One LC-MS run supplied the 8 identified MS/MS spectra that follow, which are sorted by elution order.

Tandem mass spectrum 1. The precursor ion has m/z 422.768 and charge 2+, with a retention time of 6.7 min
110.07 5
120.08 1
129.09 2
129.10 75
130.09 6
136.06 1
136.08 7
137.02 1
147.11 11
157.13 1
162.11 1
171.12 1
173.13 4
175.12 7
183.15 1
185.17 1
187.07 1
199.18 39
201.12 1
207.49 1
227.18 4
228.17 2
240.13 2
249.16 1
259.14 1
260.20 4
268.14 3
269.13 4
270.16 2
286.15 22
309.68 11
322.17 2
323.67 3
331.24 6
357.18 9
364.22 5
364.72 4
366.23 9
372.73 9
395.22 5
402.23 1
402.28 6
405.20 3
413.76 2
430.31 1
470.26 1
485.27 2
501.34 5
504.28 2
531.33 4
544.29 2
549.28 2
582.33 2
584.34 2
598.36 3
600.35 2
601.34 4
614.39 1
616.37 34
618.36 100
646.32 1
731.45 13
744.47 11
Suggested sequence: LISEKVR (strong)
Share of listed intensity explained: 43% | Cleavages seen: 5 of 6 | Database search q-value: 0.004 | Protein's organism: Acididesulfobacillus acetoxydans | Precursor neutral mass: 843.521 Da
Annotated peaks: 175.12 y1+; 402.28 y3+; 531.33 y4+; 618.36 y5+; 309.68 y5++; 731.45 y6+; 366.23 y6++; 227.18 b2+; 600.35 y5-H2O+; 601.34 y5-NH3+; 199.18 a2+; 413.76 p-H2O++; 173.13 internal-IS-CO; 201.12 internal-IS; 228.17 internal-KV

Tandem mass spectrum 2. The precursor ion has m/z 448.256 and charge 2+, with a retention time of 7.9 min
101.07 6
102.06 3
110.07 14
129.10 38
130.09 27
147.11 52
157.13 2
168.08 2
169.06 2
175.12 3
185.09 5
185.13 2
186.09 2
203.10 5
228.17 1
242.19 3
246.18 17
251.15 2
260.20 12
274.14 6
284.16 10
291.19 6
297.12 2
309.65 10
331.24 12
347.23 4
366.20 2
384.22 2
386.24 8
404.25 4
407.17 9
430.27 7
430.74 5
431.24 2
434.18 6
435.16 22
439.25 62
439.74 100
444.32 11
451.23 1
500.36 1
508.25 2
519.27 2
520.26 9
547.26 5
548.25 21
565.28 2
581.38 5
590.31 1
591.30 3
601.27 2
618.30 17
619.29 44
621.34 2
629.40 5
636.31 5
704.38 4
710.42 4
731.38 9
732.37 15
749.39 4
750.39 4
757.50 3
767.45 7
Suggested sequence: QGEHLALK (very strong)
Share of listed intensity explained: 82% | Cleavages seen: 7 of 7 | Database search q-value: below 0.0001 | Protein's organism: Acididesulfobacillus acetoxydans | Precursor neutral mass: 894.497 Da
Annotated peaks: 147.11 y1+; 260.20 y2+; 331.24 y3+; 444.32 y4+; 581.38 y5+; 291.19 y5++; 710.42 y6+; 767.45 y7+; 384.22 y7++; 186.09 b2+; 565.28 b5+; 636.31 b6+; 749.39 b7+; 129.10 y1-H2O+; 130.09 y1-NH3+; 242.19 y2-H2O+; 168.08 b2-H2O+; 169.06 b2-NH3+; 297.12 b3-H2O+; 434.18 b4-H2O+; 435.16 b4-NH3+; 547.26 b5-H2O+; 548.25 b5-NH3+; 274.14 b5-H2O++; 618.30 b6-H2O+; 619.29 b6-NH3+; 309.65 b6-H2O++; 731.38 b7-H2O+; 732.37 b7-NH3+; 366.20 b7-H2O++; 101.07 a1+; 439.25 p-H2O++; 439.74 p-NH3++; 157.13 internal-LA-CO; 185.13 internal-LA; 251.15 internal-HL; 451.23 internal-EHLA; 102.06 imm. E; 110.07 imm. H

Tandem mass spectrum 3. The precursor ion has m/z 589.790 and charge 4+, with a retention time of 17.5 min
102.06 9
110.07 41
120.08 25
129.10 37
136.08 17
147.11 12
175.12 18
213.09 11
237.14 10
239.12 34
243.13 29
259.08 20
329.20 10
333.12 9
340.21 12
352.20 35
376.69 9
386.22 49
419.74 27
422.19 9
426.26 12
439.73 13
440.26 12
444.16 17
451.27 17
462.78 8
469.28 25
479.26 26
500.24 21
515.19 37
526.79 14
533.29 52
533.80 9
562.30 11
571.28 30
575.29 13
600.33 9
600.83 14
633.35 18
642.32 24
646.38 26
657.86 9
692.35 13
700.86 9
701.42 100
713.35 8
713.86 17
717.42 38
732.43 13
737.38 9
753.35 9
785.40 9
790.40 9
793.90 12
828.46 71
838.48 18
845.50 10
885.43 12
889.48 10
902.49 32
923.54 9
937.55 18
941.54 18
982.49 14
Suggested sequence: KVKHETSLEFNSADQAAGMHR (strong)
Share of listed intensity explained: 19% | Cleavages seen: 9 of 20 | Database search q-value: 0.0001 | Protein's organism: Acididesulfobacillus acetoxydans | Precursor neutral mass: 2355.131 Da
Annotated peaks: 175.12 y1+; 500.24 y4+; 571.28 y5+; 642.32 y6+; 923.54 b8+; 526.79 b9++; 600.33 b10++; 700.86 b12++; 793.90 b14++; 753.35 y7-NH3+; 692.35 b12-NH3++; 785.40 b14-NH3++; 102.06 imm. E; 110.07 imm. H; 120.08 imm. F
Another precursor seems to contribute: IEVHPLSIGSK [z=2] - 147.11 y1+; 243.13 b2+; 479.26 b4+; 701.42 y7+; 838.48 y8+; 937.55 y9+

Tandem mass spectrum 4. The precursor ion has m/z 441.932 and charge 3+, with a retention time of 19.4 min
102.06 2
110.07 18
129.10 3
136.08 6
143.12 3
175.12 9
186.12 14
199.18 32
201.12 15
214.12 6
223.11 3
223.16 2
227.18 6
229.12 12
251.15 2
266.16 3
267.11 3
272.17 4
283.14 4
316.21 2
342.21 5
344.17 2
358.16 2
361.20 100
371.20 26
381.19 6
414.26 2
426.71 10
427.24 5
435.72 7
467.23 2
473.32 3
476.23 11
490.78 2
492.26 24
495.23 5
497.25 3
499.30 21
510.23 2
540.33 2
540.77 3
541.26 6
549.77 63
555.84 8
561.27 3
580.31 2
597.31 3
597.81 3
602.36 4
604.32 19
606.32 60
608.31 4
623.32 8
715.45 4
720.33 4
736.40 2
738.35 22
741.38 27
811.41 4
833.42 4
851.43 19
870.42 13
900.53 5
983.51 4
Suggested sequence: NVLPGQIELGKR (strong)
Share of listed intensity explained: 11% | Cleavages seen: 7 of 11 | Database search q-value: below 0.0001 | Protein's organism: Acididesulfobacillus acetoxydans | Precursor neutral mass: 1322.774 Da
Annotated peaks: 175.12 y1+; 473.32 y4+; 602.36 y5+; 715.45 y6+; 900.53 y8+; 499.30 y9++; 555.84 y10++; 214.12 b2+; 490.78 y9-NH3++; 186.12 a2+; 102.06 imm. E
Another precursor seems to contribute: ILDLEHKDWR [z=3] - 227.18 b2+; 342.21 b3+; 361.20 y2+; 476.23 y3+; 604.32 y4+; 741.38 y5+; 870.42 y6+; 983.51 y7+

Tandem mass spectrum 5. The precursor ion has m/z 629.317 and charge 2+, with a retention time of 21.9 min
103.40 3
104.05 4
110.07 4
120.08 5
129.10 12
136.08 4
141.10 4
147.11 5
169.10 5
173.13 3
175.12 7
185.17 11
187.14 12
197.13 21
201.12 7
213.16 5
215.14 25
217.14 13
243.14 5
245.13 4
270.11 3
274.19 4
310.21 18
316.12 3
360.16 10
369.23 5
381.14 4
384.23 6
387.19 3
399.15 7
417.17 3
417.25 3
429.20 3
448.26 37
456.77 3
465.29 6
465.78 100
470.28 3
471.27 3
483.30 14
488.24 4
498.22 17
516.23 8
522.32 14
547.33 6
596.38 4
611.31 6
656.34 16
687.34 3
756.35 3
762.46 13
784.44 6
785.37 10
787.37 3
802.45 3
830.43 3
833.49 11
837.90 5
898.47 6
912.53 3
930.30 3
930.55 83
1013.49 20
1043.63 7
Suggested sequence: MLDLEGETPPR (very strong)
Share of listed intensity explained: 15% | Cleavages seen: 7 of 10 | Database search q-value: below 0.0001 | Protein's organism: Acididesulfobacillus acetoxydans | Precursor neutral mass: 1256.619 Da
Annotated peaks: 175.12 y1+; 369.23 y3+; 470.28 y4+; 656.34 y6+; 785.37 y7+; 898.47 y8+; 1013.49 y9+; 245.13 b2+; 360.16 b3+; 217.14 a2+; 104.05 imm. M
Another precursor seems to contribute: ITIPASKVPGFK [z=2] - 147.11 y1+; 215.14 b2+; 448.26 y4+; 547.33 y5+; 762.46 y7+; 833.49 y8+; 930.55 y9+; 1043.63 y10+

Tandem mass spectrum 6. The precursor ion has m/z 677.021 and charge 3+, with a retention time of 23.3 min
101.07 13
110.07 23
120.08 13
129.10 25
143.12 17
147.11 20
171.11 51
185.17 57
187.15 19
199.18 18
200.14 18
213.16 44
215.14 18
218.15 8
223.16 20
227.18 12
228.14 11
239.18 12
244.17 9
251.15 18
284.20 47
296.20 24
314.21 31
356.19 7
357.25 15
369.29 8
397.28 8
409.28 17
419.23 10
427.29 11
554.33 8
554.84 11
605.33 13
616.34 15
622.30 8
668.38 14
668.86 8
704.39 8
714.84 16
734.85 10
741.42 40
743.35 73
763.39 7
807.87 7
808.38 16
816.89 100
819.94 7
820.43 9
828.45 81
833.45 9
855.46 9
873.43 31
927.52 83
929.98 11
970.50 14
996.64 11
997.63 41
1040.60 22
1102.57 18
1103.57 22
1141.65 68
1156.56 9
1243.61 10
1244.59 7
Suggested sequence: VALLFGGQSGEHEVSVNSAK (very strong)
Share of listed intensity explained: 41% | Cleavages seen: 13 of 19 | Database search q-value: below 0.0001 | Protein's organism: Acididesulfobacillus acetoxydans | Precursor neutral mass: 2028.041 Da
Annotated peaks: 147.11 y1+; 218.15 y2+; 419.23 y4+; 605.33 y6+; 833.45 y8+; 970.50 y9+; 1156.56 y11+; 1243.61 y12+; 622.30 y12++; 714.84 y14++; 743.35 y15++; 816.89 y16++; 873.43 y17++; 929.98 y18++; 171.11 b2+; 284.20 b3+; 397.28 b4+; 129.10 y1-H2O+; 200.14 y2-H2O+; 734.85 y15-NH3++; 807.87 y16-H2O++; 808.38 y16-NH3++; 143.12 a2+; 369.29 a4+; 101.07 imm. Q; 110.07 imm. H; 120.08 imm. F
Another precursor seems to contribute: IVTIVSPESAPIK [z=2] - 213.16 b2+; 314.21 b3+; 357.25 y3+; 427.29 b4+; 741.42 y7+; 828.45 y8+; 927.52 y9+; 1040.60 y10+; 1141.65 y11+

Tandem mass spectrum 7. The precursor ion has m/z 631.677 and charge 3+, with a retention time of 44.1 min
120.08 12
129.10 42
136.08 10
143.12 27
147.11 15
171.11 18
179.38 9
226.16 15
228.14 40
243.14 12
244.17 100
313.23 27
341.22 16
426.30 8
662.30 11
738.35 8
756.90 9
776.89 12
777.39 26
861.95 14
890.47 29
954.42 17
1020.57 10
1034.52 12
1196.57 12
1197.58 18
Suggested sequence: LGGILEIYEKFVGDDPK (very strong)
Share of listed intensity explained: 82% | Cleavages seen: 9 of 16 | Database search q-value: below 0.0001 | Protein's organism: Acididesulfobacillus acetoxydans | Precursor neutral mass: 1892.009 Da
Annotated peaks: 147.11 y1+; 244.17 y2+; 777.39 y7+; 1034.52 y9+; 1197.58 y10+; 861.95 y15++; 890.47 y16++; 171.11 b2+; 228.14 b3+; 341.22 b4+; 129.10 y1-H2O+; 226.16 y2-H2O+; 143.12 a2+; 313.23 a4+; 243.14 internal-LE; 120.08 imm. F; 136.08 imm. Y

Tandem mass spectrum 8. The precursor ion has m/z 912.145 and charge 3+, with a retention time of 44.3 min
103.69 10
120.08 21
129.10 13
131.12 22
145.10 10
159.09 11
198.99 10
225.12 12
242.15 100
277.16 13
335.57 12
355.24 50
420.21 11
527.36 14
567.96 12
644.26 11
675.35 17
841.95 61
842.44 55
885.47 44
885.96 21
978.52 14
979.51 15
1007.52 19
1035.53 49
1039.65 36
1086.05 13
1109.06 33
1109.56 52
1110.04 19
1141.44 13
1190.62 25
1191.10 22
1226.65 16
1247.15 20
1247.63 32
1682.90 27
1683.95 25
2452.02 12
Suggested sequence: IQLYFGGWSPSTGDADWGIRPLLGK (strong)
Share of listed intensity explained: 59% | Cleavages seen: 9 of 24 | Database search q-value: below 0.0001 | Protein's organism: Acididesulfobacillus acetoxydans | Precursor neutral mass: 2733.413 Da
Annotated peaks: 527.36 y5+; 1039.65 y9+; 1682.90 y16+; 841.95 y16++; 885.47 y17++; 978.52 y18++; 1035.53 y20++; 1109.06 y21++; 1247.15 y23++; 242.15 b2+; 355.24 b3+; 129.10 y1-H2O+; 225.12 b2-NH3+; 277.16 internal-LY; 120.08 imm. F; 159.09 imm. W; 1109.56 y21++ 13C

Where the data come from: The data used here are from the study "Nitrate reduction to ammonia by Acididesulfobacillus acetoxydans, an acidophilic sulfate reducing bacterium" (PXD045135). The origin of the sample is Acididesulfobacillus acetoxydans. The sample: strain: DSM 29876; material: cells; medium: anoxic basal medium with glycerol and yeast extract; time: mid-exponential phase; treatment: nitrate as electron acceptor (20 mM nitrate). The digest was prepared with trypsin. The measurements used Orbitrap Exploris 480 as the mass spectrometer and HCD for fragmentation.